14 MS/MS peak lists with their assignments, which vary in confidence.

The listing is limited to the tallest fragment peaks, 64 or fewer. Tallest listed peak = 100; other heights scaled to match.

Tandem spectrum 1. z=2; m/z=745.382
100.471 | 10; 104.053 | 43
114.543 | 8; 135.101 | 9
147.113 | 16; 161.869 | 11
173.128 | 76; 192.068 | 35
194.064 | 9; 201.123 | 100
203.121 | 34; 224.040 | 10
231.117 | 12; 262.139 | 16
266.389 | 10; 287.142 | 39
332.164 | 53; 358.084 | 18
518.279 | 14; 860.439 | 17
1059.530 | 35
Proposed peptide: SLMVAQNDIE(+14.02)IDK
Confidence: 80%
Peak annotations:
| m/z | ion |
|---|---|
| 104.053 | imm(M) |
| 147.113 | y1 |
| 173.128 | a2 |
| 201.123 | b2 |
| 203.121 | int MV-CO |
| 231.117 | int MV |
| 262.139 | y2 |
| 332.164 | b3 |
| 518.279 | y4 |
| 860.439 | y7 |
| 1059.530 | y9 |

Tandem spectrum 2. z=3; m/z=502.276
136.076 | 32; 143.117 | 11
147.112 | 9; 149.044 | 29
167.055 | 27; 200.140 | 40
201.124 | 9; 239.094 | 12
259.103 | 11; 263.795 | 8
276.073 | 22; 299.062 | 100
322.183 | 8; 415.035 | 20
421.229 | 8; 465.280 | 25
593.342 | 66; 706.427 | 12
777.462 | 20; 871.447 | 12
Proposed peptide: NISNGLEAIQYLR(+14.02)
Confidence: 40%
Peak annotations:
| m/z | ion |
|---|---|
| 136.076 | imm(Y) |
| 200.140 | a2 |
| 201.124 | int IS |
| 259.103 | int SNG |
| 465.280 | y3 |
| 593.342 | y4 |
| 706.427 | y5 |
| 777.462 | y6 |

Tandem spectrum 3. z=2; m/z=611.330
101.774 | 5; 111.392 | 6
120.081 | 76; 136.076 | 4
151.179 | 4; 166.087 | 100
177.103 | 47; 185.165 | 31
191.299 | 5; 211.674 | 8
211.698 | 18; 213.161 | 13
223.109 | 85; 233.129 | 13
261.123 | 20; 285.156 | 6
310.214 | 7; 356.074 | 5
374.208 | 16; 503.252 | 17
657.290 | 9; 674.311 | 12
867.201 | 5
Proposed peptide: VLPYLENGIGF
Confidence: 65%
Peak annotations:
| m/z | ion |
|---|---|
| 120.081 | imm(F) |
| 136.076 | imm(Y) |
| 166.087 | y1 |
| 185.165 | a2 |
| 213.161 | b2 |
| 223.109 | y2 |
| 233.129 | int PY-CO |
| 261.123 | int PY |
| 285.156 | int NGI |
| 310.214 | b3 |
| 374.208 | int LPY |
| 503.252 | int PYLE |
| 674.311 | int PYLENG |

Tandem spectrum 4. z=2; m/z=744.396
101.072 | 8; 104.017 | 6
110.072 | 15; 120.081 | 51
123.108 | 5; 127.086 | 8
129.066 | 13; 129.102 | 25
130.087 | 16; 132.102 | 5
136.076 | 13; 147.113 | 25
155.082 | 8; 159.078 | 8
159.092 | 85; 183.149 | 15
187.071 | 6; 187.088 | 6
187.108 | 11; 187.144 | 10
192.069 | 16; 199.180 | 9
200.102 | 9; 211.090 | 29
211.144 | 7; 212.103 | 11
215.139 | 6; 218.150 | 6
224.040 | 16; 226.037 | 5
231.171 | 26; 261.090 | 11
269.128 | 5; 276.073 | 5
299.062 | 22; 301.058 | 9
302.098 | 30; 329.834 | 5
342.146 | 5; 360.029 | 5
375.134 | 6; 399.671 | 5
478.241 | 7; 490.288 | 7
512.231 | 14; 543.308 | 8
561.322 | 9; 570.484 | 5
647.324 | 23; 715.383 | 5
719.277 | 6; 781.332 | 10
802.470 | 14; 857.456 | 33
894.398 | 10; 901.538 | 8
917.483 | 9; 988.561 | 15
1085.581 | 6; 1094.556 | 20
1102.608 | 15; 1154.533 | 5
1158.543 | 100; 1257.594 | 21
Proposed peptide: GAAWNSVQIAE(+14.02)SLK
Confidence: 85%
Peak annotations:
| m/z | ion |
|---|---|
| 101.072 | a2 |
| 129.066 | b2 |
| 129.102 | y1-H2O |
| 130.087 | y1-NH3 |
| 147.113 | y1 |
| 159.092 | imm(W) |
| 200.102 | b3 |
| 490.288 | y4 |
| 543.308 | y5-H2O |
| 561.322 | y5 |
| 802.470 | y7 |
| 901.538 | y8 |
| 988.561 | y9 |
| 1085.581 | y10-NH3 |
| 1102.608 | y10 |

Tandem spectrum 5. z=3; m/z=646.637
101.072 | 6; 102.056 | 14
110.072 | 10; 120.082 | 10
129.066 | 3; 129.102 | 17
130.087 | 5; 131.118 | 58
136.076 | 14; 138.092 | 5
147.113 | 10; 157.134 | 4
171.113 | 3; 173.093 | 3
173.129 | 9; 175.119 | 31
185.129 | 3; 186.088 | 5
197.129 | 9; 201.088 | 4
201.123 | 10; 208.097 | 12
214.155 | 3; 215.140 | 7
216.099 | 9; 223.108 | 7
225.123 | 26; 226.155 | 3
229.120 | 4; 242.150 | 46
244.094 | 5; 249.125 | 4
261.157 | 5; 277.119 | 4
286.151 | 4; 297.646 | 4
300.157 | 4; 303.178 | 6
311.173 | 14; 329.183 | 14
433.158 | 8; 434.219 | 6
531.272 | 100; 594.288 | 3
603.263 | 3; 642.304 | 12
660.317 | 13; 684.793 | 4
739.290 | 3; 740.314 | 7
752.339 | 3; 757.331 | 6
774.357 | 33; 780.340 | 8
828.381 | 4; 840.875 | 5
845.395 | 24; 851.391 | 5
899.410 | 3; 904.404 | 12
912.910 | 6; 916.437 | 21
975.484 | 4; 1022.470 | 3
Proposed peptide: LQSLQETAEAANEPMQR + a sodium ion in place of a proton (+21.982 Da) (site open)
Confidence: 90%
Peak annotations:
| m/z | ion |
|---|---|
| 101.072 | imm(Q) |
| 102.056 | imm(E) |
| 173.093 | int TA |
| 173.129 | int SL-CO |
| 175.119 | y1 |
| 186.088 | int AN |
| 201.088 | int AE |
| 201.123 | int SL |
| 214.155 | a2 |
| 216.099 | int QS |
| 225.123 | b2-NH3 |
| 242.150 | b2 |
| 244.094 | int NE |
| 286.151 | y2-NH3 |
| 303.178 | y2 |
| 311.173 | b3-H2O |
| 329.183 | b3 |
| 434.219 | y3 |
| 531.272 | y4 |
| 642.304 | y5-H2O |
| 660.317 | y5 |
| 684.793 | y12²⁺ |
| 740.314 | y13-NH3²⁺ |
| 757.331 | y6-NH3 |
| 774.357 | y6 |
| 845.395 | y7 |
| 899.410 | y8-NH3 |
| 904.404 | y16-NH3²⁺ |
| 912.910 | y16²⁺ |
| 916.437 | y8 |
| 1022.470 | b9 |

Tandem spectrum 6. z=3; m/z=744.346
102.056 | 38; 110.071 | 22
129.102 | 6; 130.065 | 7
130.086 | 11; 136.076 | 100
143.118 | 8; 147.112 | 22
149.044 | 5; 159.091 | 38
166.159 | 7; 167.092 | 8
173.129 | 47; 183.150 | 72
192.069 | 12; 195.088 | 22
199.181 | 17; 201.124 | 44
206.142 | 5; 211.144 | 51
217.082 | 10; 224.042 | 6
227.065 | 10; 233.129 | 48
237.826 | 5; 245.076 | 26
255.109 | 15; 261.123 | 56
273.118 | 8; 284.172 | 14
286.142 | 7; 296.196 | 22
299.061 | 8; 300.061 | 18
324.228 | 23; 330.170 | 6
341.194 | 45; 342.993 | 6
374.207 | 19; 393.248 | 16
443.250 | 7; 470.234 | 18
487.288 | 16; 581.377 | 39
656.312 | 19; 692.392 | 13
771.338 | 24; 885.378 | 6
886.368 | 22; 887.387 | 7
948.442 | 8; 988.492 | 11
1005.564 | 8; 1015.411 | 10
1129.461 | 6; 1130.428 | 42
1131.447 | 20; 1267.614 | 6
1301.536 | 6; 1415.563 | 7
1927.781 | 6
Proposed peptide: YPIISIEDGLDEN(+0.98)DWEGHK
Confidence: 98%
Peak annotations:
| m/z | ion |
|---|---|
| 102.056 | imm(E) |
| 110.071 | imm(H) |
| 129.102 | y1-H2O |
| 130.086 | y1-NH3 |
| 136.076 | imm(Y) |
| 147.112 | y1 |
| 159.091 | imm(W) |
| 167.092 | int GH-CO |
| 173.129 | int IS-CO |
| 183.150 | int PI-CO |
| 195.088 | int GH |
| 201.124 | int IS |
| 211.144 | int PI |
| 217.082 | int ED-CO |
| 227.065 | int ED-H2O |
| 233.129 | a2 |
| 245.076 | int ED |
| 261.123 | b2 |
| 284.172 | y2 |
| 324.228 | int PII |
| 341.194 | y3 |
| 374.207 | b3 |
| 443.250 | int ISIE |
| 470.234 | y4 |
| 487.288 | b4 |
| 656.312 | y5 |
| 771.338 | y6 |
| 886.368 | y7 |
| 988.492 | b9 |
| 1015.411 | y8 |
| 1130.428 | y9 |
| 1415.563 | y12 |

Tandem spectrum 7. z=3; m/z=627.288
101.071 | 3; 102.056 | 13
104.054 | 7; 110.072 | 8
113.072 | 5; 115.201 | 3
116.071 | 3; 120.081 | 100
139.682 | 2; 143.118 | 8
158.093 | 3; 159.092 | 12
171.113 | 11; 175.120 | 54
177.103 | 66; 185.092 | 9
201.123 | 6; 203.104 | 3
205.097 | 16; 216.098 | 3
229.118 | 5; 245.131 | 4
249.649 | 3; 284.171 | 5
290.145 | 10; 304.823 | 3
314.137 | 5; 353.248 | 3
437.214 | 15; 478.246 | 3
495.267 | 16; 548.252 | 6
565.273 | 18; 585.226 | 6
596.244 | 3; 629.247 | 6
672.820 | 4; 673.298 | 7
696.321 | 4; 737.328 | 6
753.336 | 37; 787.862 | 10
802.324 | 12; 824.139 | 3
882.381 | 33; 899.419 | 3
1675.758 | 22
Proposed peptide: GFTTELEVVEGMQFDR + a sodium ion in place of a proton (+21.982 Da) (site open)
Confidence: 90%
Peak annotations:
| m/z | ion |
|---|---|
| 101.071 | imm(Q) |
| 102.056 | imm(E) |
| 104.054 | imm(M) |
| 120.081 | imm(F) |
| 158.093 | y1-NH3 |
| 175.120 | y1 |
| 177.103 | a2 |
| 185.092 | int TT-H2O |
| 201.123 | int VE-CO |
| 203.104 | int TT |
| 205.097 | b2 |
| 229.118 | int VE |
| 290.145 | y2 |
| 437.214 | y3 |
| 548.252 | y4-NH3 |
| 565.273 | y4 |
| 672.820 | y11²⁺ |
| 696.321 | y5 |
| 737.328 | y12²⁺ |
| 753.336 | y6 |
| 787.862 | y13²⁺ |
| 882.381 | y7 |
| 899.419 | b8 |
| 1675.758 | y14 |

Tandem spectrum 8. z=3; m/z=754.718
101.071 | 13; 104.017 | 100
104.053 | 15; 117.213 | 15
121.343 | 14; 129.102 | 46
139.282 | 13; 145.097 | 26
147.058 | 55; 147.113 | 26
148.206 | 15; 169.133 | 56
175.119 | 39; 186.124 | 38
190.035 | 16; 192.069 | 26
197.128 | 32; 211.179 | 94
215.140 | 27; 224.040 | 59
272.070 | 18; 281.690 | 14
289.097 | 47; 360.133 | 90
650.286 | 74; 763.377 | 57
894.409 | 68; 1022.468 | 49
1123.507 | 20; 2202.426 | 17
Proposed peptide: not identified

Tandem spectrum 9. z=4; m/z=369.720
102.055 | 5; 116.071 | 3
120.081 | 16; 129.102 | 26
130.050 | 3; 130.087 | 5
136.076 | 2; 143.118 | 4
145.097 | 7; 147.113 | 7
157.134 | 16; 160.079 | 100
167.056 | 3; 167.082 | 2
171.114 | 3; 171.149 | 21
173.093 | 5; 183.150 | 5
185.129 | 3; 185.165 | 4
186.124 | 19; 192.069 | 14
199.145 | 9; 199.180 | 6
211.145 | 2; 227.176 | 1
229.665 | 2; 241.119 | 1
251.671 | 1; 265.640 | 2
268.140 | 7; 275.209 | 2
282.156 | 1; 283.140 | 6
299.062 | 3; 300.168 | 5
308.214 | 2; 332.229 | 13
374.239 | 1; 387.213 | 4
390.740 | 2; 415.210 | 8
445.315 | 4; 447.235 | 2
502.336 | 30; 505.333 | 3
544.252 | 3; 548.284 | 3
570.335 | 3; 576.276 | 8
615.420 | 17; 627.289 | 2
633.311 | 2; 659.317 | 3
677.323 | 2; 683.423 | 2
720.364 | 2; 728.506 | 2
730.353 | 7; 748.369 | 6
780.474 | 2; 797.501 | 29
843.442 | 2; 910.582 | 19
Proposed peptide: E(+14.02)RFETAILGLGKK
Confidence: 50%
Not ruled out: ER(+14.02)FETAILGLGKK, 40%
The fragments leave the site open.
Peak annotations (best match):
| m/z | ion |
|---|---|
| 102.055 | imm(E) |
| 116.071 | a1 |
| 120.081 | imm(F) |
| 129.102 | y1-H2O |
| 130.087 | y1-NH3 |
| 147.113 | y1 |
| 251.671 | y5²⁺ |
| 275.209 | y2 |
| 282.156 | b2-H2O |
| 283.140 | b2-NH3 |
| 300.168 | b2 |
| 308.214 | y6²⁺ |
| 332.229 | y3 |
| 445.315 | y4 |
| 447.235 | b3 |
| 502.336 | y5 |
| 548.284 | a4 |
| 576.276 | b4 |
| 615.420 | y6 |
| 659.317 | b5-H2O |
| 677.323 | b5 |
| 720.364 | a6 |
| 728.506 | y7 |
| 730.353 | b6-H2O |
| 748.369 | b6 |
| 843.442 | b7-H2O |

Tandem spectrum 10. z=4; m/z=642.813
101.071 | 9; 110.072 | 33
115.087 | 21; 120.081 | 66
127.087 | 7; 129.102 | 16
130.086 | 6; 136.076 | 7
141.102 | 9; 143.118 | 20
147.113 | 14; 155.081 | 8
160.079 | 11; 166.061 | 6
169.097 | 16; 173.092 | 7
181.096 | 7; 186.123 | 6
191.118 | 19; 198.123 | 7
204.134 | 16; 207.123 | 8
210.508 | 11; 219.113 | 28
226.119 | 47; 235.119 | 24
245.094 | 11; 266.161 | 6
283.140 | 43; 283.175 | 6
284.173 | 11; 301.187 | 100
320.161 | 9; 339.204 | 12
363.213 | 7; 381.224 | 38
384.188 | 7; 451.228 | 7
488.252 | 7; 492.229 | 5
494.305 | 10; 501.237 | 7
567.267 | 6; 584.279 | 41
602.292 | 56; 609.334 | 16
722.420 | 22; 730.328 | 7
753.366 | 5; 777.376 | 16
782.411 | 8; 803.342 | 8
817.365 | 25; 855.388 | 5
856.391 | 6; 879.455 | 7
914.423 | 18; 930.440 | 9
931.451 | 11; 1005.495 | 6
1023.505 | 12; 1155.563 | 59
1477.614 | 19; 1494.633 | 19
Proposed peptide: RGMMTTVHSYTN(-17.03)DQQILDLPHK
Confidence: 60%
Not ruled out: RGMMTTVHSYTNDQ(-17.03)QILDLPHK, 10%
The fragments leave the site open.
Peak annotations (best match):
| m/z | ion |
|---|---|
| 101.071 | imm(Q) |
| 110.072 | imm(H) |
| 129.102 | y1-H2O |
| 130.086 | y1-NH3 |
| 136.076 | imm(Y) |
| 147.113 | y1 |
| 173.092 | b3²⁺ |
| 191.118 | y3²⁺ |
| 266.161 | y2-H2O |
| 284.173 | y2 |
| 363.213 | y3-H2O |
| 381.224 | y3 |
| 492.229 | b9-H2O²⁺ |
| 494.305 | y4 |
| 501.237 | b9²⁺ |
| 609.334 | y5 |
| 722.420 | y6 |
| 777.376 | b7 |
| 803.342 | b14²⁺ |
| 914.423 | b8 |
| 1477.614 | b13 |

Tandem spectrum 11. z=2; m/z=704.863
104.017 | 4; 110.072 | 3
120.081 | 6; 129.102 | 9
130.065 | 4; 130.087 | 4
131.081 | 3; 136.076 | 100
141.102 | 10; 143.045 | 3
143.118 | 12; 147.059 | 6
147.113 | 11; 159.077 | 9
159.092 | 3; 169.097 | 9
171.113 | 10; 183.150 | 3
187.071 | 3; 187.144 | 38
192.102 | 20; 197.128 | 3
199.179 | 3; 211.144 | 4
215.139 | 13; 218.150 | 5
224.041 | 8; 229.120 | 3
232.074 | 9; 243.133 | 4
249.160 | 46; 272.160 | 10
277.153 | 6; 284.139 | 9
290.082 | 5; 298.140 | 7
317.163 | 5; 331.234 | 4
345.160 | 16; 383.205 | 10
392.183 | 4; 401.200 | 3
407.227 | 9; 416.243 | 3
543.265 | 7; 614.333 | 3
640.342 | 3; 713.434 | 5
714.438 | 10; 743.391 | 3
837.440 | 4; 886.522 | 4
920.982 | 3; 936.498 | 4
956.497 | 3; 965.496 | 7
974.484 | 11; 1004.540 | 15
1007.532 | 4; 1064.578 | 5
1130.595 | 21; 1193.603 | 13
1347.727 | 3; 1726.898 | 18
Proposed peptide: C[+71.0371]GIVGYIGQ[+0.9840]LDAK
Confidence: 30%
Peak annotations:
| m/z | ion |
|---|---|
| 129.102 | y1-H2O |
| 130.087 | y1-NH3 |
| 136.076 | imm(Y) |
| 147.059 | a1 |
| 147.113 | y1 |
| 218.150 | y2 |
| 232.074 | b2 |
| 317.163 | a3 |
| 345.160 | b3 |
| 965.496 | y9 |

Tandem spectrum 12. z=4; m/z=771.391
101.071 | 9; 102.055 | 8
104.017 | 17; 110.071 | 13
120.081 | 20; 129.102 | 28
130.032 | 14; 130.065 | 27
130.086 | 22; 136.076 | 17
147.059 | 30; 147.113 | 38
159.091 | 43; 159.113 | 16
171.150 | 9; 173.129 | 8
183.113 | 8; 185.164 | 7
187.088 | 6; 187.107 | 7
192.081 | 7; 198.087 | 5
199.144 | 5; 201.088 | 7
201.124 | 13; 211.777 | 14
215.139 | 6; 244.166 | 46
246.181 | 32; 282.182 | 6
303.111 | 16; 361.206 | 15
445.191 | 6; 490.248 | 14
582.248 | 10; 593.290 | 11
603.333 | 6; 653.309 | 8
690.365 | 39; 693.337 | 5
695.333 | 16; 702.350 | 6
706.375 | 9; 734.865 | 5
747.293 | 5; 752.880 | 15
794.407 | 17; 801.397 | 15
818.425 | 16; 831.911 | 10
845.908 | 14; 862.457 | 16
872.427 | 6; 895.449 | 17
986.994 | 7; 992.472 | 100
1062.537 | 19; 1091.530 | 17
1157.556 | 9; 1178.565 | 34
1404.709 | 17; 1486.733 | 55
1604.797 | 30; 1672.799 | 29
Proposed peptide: EDTVHIVPHEFVTWVLSVC[+71.0371]QSLEDVK selected as M+2
Confidence: 90%
Peak annotations:
| m/z | ion |
|---|---|
| 101.071 | imm(Q) |
| 102.055 | a1 |
| 110.071 | imm(H) |
| 120.081 | imm(F) |
| 129.102 | y1-H2O |
| 130.086 | y1-NH3 |
| 147.113 | y1 |
| 159.091 | imm(W) |
| 159.113 | int SV-CO |
| 173.129 | int TV-CO |
| 183.113 | int TV-H2O |
| 187.107 | int SV |
| 201.124 | int TV |
| 246.181 | y2 |
| 303.111 | int C[+71.0371]Q |
| 361.206 | y3 |
| 445.191 | b4 |
| 490.248 | y4 |
| 582.248 | b5 |
| 603.333 | y5 |
| 690.365 | y6 |
| 693.337 | b12-H2O²⁺ |
| 695.333 | b6 |
| 702.350 | b12²⁺ |
| 752.880 | b13²⁺ |
| 794.407 | b7 |
| 801.397 | y7-NH3 |
| 818.425 | y7 |
| 845.908 | b14²⁺ |
| 895.449 | b15²⁺ |
| 992.472 | y8 |
| 1091.530 | y9 |
| 1157.556 | b10 |
| 1178.565 | y10 |
| 1486.733 | b13-H2O |
| 1672.799 | b14-H2O |

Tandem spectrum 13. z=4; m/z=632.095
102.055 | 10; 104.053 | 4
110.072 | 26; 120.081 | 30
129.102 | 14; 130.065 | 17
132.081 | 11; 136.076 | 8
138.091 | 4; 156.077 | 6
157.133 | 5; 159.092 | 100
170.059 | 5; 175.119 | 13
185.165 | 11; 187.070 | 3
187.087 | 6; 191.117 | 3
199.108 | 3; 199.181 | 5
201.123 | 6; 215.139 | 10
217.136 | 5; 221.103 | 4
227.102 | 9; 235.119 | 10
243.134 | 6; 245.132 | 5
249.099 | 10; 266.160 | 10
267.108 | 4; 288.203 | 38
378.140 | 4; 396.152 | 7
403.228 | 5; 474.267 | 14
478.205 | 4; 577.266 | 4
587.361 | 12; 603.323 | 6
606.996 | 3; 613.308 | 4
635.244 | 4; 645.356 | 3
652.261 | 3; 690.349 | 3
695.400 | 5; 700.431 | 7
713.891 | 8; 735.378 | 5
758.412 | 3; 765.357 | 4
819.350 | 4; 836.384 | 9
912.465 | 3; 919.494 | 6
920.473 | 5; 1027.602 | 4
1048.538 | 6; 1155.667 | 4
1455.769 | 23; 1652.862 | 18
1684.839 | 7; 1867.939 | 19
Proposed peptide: QHAEGELAISVPHQDVLILADIR selected as M+1
Confidence: 99%
Peak annotations:
| m/z | ion |
|---|---|
| 102.055 | imm(E) |
| 110.072 | imm(H) |
| 175.119 | y1 |
| 249.099 | b2-NH3 |
| 288.203 | y2 |
| 403.228 | y3 |
| 474.267 | y4 |
| 478.205 | int PHQD |
| 587.361 | y5 |
| 635.244 | b6-NH3 |
| 652.261 | b6 |
| 695.400 | y12²⁺ |
| 700.431 | y6 |
| 765.357 | b7 |
| 819.350 | b8-NH3 |
| 836.384 | b8 |
| 1027.602 | y9 |
| 1155.667 | y10 |

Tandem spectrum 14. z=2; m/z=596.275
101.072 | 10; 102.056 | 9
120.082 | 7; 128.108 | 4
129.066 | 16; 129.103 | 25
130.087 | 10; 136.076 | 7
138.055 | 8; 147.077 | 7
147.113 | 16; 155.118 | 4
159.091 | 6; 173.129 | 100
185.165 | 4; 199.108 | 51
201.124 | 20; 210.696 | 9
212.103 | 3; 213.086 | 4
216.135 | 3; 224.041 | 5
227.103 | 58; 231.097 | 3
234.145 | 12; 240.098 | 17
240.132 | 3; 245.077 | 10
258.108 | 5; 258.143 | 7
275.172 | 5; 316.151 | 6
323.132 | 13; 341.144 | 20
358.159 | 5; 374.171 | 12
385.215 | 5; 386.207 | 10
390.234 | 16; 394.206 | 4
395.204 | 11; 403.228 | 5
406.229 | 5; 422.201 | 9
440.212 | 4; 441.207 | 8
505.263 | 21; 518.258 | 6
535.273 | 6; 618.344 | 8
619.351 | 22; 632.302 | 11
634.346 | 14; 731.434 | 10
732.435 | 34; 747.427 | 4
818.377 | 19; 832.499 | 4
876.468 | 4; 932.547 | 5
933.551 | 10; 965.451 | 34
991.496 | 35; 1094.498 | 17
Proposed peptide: PEFWNDQQK
Confidence: 99%
Peak annotations:
| m/z | ion |
|---|---|
| 101.072 | imm(Q) |
| 102.056 | imm(E) |
| 120.082 | imm(F) |
| 129.103 | y1-H2O |
| 130.087 | y1-NH3 |
| 147.113 | y1 |
| 159.091 | imm(W) |
| 199.108 | a2 |
| 227.103 | b2 |
| 258.143 | y2-NH3 |
| 275.172 | y2 |
| 374.171 | b3 |
| 386.207 | y3-NH3 |
| 403.228 | y3 |
| 518.258 | y4 |
| 632.302 | y5 |
| 818.377 | y6 |
| 965.451 | y7 |
| 1094.498 | y8 |

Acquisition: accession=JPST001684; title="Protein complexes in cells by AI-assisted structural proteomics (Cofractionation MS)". This one is from Bacillus subtilis subsp. subtilis str. 168. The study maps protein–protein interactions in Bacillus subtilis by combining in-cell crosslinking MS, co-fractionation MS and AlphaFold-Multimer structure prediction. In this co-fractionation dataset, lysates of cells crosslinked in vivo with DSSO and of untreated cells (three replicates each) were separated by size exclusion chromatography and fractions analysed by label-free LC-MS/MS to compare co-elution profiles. Digested with trypsin. Spectra from Q Exactive.